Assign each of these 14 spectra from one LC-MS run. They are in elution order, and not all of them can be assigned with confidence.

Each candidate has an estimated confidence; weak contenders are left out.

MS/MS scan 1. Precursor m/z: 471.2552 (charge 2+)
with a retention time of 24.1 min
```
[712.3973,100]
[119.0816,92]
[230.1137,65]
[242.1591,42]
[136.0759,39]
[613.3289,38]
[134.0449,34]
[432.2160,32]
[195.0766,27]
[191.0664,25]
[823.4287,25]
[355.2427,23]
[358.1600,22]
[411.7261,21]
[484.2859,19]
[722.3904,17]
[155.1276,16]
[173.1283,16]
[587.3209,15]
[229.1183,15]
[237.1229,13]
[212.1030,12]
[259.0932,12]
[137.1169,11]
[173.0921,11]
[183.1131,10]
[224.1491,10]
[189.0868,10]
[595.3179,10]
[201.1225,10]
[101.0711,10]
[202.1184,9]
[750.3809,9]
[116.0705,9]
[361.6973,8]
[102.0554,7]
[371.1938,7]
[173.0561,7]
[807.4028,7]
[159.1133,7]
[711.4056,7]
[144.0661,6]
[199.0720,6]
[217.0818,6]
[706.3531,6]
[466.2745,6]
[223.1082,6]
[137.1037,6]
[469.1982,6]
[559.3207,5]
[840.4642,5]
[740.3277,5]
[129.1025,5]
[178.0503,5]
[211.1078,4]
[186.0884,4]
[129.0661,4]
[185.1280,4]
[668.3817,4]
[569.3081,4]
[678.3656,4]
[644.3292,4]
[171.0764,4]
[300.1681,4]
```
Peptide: TQVEELSK[+8.0142]
Posterior probability: 99%
Matched peaks:
ion	m/z
immonium Q	101.0711
immonium E	102.0554
y1-H2O	137.1169
y1	155.1276
internal LS-CO	173.1283
internal LS-H2O	183.1131
internal LS	201.1225
a2	202.1184
internal VE-H2O	211.1078
b2-H2O	212.1030
y2-H2O	224.1491
internal VE	229.1183
b2	230.1137
y2	242.1591
internal EE	259.0932
y3	355.2427
internal VEE	358.1600
y7-H2O++	411.7261
y4-H2O	466.2745
y4	484.2859
y5-H2O	595.3179
y5	613.3289
y6	712.3973
y7-NH3	823.4287

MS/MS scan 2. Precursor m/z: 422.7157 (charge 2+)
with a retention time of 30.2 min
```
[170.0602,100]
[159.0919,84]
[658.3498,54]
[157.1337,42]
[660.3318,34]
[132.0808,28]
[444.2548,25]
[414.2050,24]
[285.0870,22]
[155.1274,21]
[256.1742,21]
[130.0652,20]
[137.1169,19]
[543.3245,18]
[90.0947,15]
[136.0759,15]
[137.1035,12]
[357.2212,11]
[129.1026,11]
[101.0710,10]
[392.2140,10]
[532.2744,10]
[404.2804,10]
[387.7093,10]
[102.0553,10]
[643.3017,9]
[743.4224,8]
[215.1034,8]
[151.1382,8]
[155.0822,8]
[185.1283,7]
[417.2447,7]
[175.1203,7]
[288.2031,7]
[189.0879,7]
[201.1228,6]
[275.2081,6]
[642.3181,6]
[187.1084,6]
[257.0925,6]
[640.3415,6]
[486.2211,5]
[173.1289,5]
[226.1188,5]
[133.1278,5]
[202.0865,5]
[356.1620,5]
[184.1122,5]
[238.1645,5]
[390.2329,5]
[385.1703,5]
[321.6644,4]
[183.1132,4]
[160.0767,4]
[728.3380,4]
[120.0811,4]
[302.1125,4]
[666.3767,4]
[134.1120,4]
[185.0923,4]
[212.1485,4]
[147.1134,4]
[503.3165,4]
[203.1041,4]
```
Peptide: WDVSTTK[+8.0142]
Posterior probability: 90%
Matched peaks:
ion	m/z
y1-H2O	137.1169
y1	155.1274
immonium W	159.0919
y2-H2O	238.1645
y2	256.1742
b2	302.1125
y3	357.2212
precursor-NH3++	414.2050
y4	444.2548
y5	543.3245
y6-H2O	640.3415
y6	658.3498

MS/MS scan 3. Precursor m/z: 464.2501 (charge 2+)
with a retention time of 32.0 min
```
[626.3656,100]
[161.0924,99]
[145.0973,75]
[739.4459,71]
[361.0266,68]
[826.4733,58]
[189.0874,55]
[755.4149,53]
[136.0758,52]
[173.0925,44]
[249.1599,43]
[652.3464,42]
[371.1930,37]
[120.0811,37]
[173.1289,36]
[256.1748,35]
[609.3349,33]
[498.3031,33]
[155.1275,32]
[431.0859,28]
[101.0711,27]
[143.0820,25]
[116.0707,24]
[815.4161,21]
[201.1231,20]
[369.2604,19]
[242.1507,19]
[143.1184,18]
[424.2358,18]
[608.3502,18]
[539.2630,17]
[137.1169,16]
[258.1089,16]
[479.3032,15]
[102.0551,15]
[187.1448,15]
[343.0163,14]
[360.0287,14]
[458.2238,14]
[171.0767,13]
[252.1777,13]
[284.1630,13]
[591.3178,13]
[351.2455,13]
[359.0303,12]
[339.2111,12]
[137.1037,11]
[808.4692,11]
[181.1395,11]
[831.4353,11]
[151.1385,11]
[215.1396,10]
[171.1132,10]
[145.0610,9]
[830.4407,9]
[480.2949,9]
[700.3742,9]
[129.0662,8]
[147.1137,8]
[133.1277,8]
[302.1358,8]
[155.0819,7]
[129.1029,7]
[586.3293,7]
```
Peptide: TAEFQVAR[+6.0201]
Posterior probability: 85%
Matched peaks:
ion	m/z
immonium Q	101.0711
immonium E	102.0551
immonium F	120.0811
a2	145.0973
b2-H2O	155.0819
b2	173.0925
y1	181.1395
y2	252.1777
b3	302.1358
y3	351.2455
y4	479.3032
y6	755.4149

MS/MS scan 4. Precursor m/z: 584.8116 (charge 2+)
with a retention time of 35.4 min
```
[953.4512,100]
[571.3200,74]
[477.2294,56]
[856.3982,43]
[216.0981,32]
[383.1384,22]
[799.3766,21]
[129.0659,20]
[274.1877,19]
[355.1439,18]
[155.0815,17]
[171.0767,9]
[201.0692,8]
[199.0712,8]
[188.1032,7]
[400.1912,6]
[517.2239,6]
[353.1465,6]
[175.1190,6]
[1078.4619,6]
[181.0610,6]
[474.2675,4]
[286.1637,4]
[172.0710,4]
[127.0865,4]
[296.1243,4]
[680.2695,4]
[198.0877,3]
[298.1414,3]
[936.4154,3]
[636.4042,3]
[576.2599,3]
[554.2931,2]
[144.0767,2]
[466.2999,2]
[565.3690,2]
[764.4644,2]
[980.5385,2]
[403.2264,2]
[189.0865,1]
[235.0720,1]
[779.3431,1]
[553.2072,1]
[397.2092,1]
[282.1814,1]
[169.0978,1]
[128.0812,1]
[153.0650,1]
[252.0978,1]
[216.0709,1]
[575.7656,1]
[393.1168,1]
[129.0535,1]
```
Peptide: TSSEQAVALPR[+10.0083]
Posterior probability: 70%
Matched peaks:
ion	m/z
b2-H2O	171.0767
b2	189.0865
y2	282.1814
y4	466.2999
y5	565.3690
y6	636.4042
y7	764.4644
y9	980.5385

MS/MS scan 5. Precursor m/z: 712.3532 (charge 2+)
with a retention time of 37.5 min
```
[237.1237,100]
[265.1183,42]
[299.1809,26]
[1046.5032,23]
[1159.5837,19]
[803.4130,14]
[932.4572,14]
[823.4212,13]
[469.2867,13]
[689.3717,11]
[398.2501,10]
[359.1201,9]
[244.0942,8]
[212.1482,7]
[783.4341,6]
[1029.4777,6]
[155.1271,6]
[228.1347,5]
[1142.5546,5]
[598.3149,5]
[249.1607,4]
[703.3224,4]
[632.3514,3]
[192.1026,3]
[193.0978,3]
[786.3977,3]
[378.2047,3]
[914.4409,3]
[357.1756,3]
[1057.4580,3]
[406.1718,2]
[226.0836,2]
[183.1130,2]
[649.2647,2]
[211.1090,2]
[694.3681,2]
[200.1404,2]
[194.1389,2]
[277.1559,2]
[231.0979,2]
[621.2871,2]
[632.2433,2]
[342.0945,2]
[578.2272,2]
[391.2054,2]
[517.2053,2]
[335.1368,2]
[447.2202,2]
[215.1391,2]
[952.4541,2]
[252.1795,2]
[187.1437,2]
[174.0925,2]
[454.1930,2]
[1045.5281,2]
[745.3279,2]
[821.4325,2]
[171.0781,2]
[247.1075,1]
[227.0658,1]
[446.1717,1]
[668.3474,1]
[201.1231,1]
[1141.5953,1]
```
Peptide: TYLNENGYAVSGK[+8.0142]
Posterior probability: 99%
Matched peaks:
ion	m/z
y1	155.1271
y2-H2O	194.1389
internal LN-CO	200.1404
y2	212.1482
internal NE-H2O	226.0836
internal LN	228.1347
a2	237.1237
internal NE	244.0942
b2-H2O	247.1075
internal YL-CO	249.1607
b2	265.1183
internal YL	277.1559
y3	299.1809
internal NGY	335.1368
internal LNE	357.1756
b3	378.2047
y4	398.2501
internal NGYA	406.1718
y5	469.2867
b5	621.2871
y6	632.3514
y7	689.3717
y8	803.4130
y9-H2O	914.4409
y9	932.4572
y10-NH3	1029.4777
y10	1046.5032
y11-NH3	1142.5546
y11	1159.5837

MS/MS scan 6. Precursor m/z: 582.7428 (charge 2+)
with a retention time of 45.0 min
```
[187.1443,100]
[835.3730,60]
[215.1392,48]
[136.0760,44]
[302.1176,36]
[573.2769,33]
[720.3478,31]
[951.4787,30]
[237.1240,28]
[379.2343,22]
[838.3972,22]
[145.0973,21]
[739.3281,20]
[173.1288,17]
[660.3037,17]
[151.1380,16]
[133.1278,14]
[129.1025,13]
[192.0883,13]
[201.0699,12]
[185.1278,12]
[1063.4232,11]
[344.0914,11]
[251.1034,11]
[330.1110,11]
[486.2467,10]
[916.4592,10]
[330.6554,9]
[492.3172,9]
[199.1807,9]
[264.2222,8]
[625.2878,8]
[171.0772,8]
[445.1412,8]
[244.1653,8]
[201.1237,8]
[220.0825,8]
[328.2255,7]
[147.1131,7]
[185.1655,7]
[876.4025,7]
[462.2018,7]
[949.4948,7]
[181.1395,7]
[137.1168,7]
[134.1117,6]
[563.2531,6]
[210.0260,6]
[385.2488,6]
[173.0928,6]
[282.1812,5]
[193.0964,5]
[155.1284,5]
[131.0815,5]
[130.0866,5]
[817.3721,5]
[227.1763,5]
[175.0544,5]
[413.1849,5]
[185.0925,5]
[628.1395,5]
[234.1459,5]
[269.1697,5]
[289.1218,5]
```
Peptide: TC[+125.0477]DFSSMSR[+6.0201]
Posterior probability: 90%
Matched peaks:
ion	m/z
y1	181.1395
a2	302.1176
b2	330.1110
b3	445.1412
y4	486.2467
y5	573.2769
y6	720.3478
y7-H2O	817.3721
y7	835.3730
y8	1063.4232

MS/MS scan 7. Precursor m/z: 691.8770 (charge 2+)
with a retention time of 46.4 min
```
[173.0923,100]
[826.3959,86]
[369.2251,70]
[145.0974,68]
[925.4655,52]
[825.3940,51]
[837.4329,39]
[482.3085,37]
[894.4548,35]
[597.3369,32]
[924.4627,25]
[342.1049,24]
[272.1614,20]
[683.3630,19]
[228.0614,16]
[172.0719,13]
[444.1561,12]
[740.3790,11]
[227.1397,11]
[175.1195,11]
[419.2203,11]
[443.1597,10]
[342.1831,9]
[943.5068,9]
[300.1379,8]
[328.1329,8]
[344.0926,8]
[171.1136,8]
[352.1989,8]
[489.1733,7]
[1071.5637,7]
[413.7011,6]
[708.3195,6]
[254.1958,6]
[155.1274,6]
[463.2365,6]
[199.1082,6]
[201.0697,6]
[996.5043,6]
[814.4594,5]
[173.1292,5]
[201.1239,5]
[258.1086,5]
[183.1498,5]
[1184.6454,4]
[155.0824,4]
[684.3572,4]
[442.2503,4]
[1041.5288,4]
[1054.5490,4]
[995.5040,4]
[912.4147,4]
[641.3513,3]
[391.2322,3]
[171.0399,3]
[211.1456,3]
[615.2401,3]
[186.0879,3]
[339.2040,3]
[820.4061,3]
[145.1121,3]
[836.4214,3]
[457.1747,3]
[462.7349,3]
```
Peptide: TPLQESATMAVVK[+8.0142]
Posterior probability: 65%
Matched peaks:
ion	m/z
y1	155.1274
a2	171.1136
b2	199.1082
y2	254.1958
y12++	641.3513
precursor-NH3++	683.3630
y8	814.4594
y9	943.5068
y10	1071.5637
y11	1184.6454

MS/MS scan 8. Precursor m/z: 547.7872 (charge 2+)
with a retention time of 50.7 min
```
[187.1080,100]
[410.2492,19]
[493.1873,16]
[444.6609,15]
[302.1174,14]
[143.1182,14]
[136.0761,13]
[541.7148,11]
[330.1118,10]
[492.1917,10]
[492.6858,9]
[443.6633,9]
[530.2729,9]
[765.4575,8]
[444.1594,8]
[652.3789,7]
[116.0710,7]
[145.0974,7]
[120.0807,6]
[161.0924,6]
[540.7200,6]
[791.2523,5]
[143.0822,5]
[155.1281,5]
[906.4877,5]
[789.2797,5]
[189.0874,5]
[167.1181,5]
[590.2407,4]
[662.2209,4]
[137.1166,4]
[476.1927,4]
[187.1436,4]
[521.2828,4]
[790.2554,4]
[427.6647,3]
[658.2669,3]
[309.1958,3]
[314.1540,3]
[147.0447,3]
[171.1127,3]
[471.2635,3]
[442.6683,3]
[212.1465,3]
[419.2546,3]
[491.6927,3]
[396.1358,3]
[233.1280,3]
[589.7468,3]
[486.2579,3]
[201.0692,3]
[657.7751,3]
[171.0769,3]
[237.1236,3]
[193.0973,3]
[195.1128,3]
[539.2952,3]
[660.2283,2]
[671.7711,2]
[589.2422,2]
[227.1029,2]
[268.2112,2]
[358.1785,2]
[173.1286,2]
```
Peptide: TC[+125.0477]ILEPTGK[+8.0142]
Posterior probability: 90%
Matched peaks:
ion	m/z
y1-H2O	137.1166
y1	155.1281
y2	212.1465
a2	302.1174
b2	330.1118
y4	410.2492
y5-H2O	521.2828
y5	539.2952
y6	652.3789
y7	765.4575

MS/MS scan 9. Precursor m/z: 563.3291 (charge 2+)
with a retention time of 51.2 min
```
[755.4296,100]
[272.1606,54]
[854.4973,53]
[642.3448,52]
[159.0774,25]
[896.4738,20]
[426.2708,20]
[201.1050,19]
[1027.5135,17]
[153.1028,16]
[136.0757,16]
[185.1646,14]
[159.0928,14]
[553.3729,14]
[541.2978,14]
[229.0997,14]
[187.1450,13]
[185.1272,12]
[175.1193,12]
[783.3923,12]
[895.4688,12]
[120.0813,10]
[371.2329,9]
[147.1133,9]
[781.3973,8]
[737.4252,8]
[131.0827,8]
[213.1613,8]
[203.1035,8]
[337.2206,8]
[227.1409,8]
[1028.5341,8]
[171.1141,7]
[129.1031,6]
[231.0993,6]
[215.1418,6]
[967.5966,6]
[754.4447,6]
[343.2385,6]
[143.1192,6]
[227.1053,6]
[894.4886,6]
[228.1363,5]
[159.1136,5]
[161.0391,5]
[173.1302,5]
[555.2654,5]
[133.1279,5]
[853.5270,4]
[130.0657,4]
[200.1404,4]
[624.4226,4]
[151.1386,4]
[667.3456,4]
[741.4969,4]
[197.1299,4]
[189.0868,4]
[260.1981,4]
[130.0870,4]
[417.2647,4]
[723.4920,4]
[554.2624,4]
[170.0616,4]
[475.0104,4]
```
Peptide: TGLVLTDIQR[+10.0083]
Posterior probability: 99%
Matched peaks:
ion	m/z
a2	131.0827
internal GL-CO	143.1192
b2	159.0774
internal GL	171.1141
y1	185.1272
internal LV-CO	185.1646
internal LV	213.1613
b3	272.1606
b4	371.2329
y3	426.2708
y4	541.2978
y5	642.3448
y6-H2O	737.4252
y6	755.4296
y7	854.4973

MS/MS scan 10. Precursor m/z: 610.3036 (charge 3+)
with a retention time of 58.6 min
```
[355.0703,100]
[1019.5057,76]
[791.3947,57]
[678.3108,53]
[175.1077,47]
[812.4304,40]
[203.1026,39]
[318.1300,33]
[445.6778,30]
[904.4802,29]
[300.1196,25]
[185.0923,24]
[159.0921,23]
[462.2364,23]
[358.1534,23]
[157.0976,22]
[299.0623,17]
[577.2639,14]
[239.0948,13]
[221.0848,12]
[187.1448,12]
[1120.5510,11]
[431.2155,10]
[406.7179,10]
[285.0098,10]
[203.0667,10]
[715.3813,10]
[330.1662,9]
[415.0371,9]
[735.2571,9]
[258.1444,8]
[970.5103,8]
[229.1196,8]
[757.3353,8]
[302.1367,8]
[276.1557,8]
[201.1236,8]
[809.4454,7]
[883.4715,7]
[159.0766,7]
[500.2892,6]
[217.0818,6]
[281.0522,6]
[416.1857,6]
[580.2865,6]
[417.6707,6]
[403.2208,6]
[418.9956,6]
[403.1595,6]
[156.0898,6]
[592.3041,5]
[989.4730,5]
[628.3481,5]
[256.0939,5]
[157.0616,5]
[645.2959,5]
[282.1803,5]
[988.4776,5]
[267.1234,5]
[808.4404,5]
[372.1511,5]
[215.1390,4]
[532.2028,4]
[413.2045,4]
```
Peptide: SDVASVNWSAPSQAFPR[+10.0083]
Posterior probability: 90%
Matched peaks:
ion	m/z
immonium W	159.0921
b2	203.0667
y2	282.1803
b3	302.1367
y7++	406.7179
y4	500.2892
y5	628.3481
y6	715.3813
y7	812.4304
y8	883.4715
y9	970.5103

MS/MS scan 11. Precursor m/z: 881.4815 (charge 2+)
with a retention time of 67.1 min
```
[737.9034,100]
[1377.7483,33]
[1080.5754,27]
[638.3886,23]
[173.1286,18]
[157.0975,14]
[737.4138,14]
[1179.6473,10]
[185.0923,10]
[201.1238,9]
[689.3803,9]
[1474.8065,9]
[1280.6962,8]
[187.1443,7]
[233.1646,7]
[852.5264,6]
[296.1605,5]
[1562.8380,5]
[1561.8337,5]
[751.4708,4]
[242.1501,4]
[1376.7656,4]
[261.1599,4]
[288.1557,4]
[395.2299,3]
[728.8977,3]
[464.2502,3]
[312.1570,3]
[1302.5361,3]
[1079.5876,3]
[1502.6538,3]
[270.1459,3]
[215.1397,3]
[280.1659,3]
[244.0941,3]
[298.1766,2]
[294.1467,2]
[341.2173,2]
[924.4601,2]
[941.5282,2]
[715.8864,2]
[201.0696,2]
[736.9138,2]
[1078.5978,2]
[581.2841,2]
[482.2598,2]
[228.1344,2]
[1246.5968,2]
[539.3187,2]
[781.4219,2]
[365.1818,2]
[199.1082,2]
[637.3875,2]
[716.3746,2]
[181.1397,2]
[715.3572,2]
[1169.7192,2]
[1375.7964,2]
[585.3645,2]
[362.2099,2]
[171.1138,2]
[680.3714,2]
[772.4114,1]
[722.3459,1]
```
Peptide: TVSPPTVC[+125.0477]TIPTVVGR[+10.0083]
Posterior probability: 90%
Matched peaks:
ion	m/z
internal VG	157.0975
internal PT-CO	171.1138
a2	173.1286
internal SP	185.0923
internal TI-CO	187.1443
internal PT	199.1082
b2	201.1238
internal TI	215.1397
y2	242.1501
b3-H2O	270.1459
internal PTV-H2O	280.1659
b3	288.1557
internal PPT	296.1605
internal PTV	298.1766
y3	341.2173
internal PPTV	395.2299
b5-H2O	464.2502
b5	482.2598
y6	638.3886
y12-H2O++	680.3714
y12++	689.3803
y13-H2O++	728.8977
y13++	737.9034
y7	751.4708
y14-H2O++	772.4114
y14++	781.4219
y8	852.5264
y9	1080.5754
y10	1179.6473
y11	1280.6962
y12	1377.7483
y13	1474.8065
y14	1561.8337
y14 isotope	1562.8380

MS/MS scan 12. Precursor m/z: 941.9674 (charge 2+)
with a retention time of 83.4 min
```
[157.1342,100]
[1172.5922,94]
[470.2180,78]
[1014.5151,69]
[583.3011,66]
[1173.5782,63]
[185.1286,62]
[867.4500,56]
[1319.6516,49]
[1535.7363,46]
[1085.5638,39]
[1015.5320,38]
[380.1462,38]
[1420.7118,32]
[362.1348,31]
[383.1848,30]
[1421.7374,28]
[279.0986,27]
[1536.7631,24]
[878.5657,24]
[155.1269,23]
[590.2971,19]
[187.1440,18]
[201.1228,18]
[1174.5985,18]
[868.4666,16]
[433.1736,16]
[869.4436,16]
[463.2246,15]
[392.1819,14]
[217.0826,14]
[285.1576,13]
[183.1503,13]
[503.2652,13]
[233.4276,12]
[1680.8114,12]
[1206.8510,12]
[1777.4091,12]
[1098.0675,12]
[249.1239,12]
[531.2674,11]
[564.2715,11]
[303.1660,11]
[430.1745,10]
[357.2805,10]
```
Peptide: ALYDTFSAFGNILSC[+125.0477]K[+8.0142]
Posterior probability: 90%
Matched peaks:
ion	m/z
y1	155.1269
a2	157.1342
b2	185.1286
internal LS	201.1228
internal DT	217.0826
internal TF	249.1239
internal YD	279.0986
internal GNI	285.1576
internal YDT-H2O	362.1348
internal YDT	380.1462
y2	383.1848
internal LYD	392.1819
b4	463.2246
y3	470.2180
b5	564.2715
y4	583.3011
y7	867.4500
y8	1014.5151
y9	1085.5638
y10	1172.5922
y11	1319.6516
y12	1420.7118
y13	1535.7363
y14-H2O	1680.8114

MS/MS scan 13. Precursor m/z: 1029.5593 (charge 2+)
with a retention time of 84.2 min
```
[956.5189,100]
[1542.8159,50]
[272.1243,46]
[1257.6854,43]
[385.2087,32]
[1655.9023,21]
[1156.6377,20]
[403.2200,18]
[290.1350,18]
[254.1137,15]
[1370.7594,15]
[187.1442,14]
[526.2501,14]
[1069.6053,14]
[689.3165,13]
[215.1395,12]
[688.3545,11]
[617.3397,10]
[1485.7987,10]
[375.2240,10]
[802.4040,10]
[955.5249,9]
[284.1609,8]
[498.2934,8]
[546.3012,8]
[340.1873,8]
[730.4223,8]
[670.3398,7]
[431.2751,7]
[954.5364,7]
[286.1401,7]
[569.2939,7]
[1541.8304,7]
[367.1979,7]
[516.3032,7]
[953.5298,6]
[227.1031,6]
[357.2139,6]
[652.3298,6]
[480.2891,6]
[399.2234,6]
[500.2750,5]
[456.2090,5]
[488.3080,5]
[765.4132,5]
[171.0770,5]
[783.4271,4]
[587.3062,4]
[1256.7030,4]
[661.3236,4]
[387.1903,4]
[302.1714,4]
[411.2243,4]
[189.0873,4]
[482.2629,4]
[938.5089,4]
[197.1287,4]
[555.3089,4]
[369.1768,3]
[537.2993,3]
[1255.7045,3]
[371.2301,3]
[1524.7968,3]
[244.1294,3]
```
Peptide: TSTILGDITSIPELADYIK[+8.0142]
Posterior probability: 99%
Matched peaks:
ion	m/z
b2-H2O	171.0770
internal TI-CO	187.1442
b2	189.0873
internal TI-H2O	197.1287
internal TI	215.1395
internal PE	227.1031
b3-H2O	272.1243
internal STI-H2O	284.1609
internal LGD	286.1401
b3	290.1350
internal STI	302.1714
internal IPE	340.1873
a4	375.2240
b4-H2O	385.2087
internal GDIT	387.1903
internal ILGD	399.2234
b4	403.2200
internal PELA	411.2243
y3	431.2751
a5	488.3080
b5-H2O	498.2934
b5	516.3032
internal PELAD	526.2501
y4	546.3012
b6-H2O	555.3089
y5	617.3397
b7-H2O	670.3398
b7	688.3545
internal PELADY	689.3165
y6	730.4223
b8-H2O	783.4271
y8-H2O	938.5089
y8	956.5189
y9	1069.6053
y10	1156.6377
y11	1257.6854
y12	1370.7594
y13	1485.7987
y14-H2O	1524.7968
y14	1542.8159
y15	1655.9023

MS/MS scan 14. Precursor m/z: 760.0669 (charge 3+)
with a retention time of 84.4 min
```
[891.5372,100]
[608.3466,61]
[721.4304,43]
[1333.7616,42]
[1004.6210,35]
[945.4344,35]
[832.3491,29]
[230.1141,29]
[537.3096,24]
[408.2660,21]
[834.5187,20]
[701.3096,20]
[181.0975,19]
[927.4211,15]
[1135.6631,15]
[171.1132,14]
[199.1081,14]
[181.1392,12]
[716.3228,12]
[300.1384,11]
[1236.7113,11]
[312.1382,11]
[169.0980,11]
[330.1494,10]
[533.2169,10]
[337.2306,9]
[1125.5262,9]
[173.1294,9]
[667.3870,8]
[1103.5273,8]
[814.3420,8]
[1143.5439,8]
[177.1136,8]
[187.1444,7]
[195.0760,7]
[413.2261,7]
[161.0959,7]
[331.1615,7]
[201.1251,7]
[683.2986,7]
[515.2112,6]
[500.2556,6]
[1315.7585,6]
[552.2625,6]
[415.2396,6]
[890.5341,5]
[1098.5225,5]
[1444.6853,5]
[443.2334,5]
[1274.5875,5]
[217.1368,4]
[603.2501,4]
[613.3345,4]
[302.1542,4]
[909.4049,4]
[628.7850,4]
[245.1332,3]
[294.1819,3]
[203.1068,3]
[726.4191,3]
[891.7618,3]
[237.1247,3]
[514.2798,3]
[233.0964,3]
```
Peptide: TQTSDPAMLPTMIGLLAEAGVR[+6.0201]
Posterior probability: 99%
Matched peaks:
ion	m/z
internal PA	169.0980
internal IG	171.1132
internal PT-H2O	181.0975
y1	181.1392
internal PT	199.1081
internal ML-CO	217.1368
b2	230.1141
internal TM	233.0964
internal ML	245.1332
internal PAM	300.1384
internal MIG	302.1542
internal PTM-H2O	312.1382
internal PTM	330.1494
b3	331.1615
y3	337.2306
y4	408.2660
internal MIGL	415.2396
internal MLPT	443.2334
internal PTMIG	500.2556
b5-H2O	515.2112
b5	533.2169
y5	537.3096
y6	608.3466
internal PTMIGL	613.3345
y13++	667.3870
b7-H2O	683.2986
b7	701.3096
y7	721.4304
b8-H2O	814.3420
b8	832.3491
y8	834.5187
y9	891.5372
b9-H2O	927.4211
b9	945.4344
y10	1004.6210
b11-H2O	1125.5262
y11	1135.6631
b11	1143.5439
y12	1236.7113
b12	1274.5875
y13-H2O	1315.7585
y13	1333.7616
b14	1444.6853

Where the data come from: The sample analysed here came from Homo sapiens. Recorded for this sample: strain: HAP1; material: cells; dose: 5 µM; time: 4 hours; extract: diGly (ubiquitin remnant) peptide enrichment. Proteins were subjected to digestion with trypsin. Mass spectrometer Q Exactive Plus, fragmentation HCD.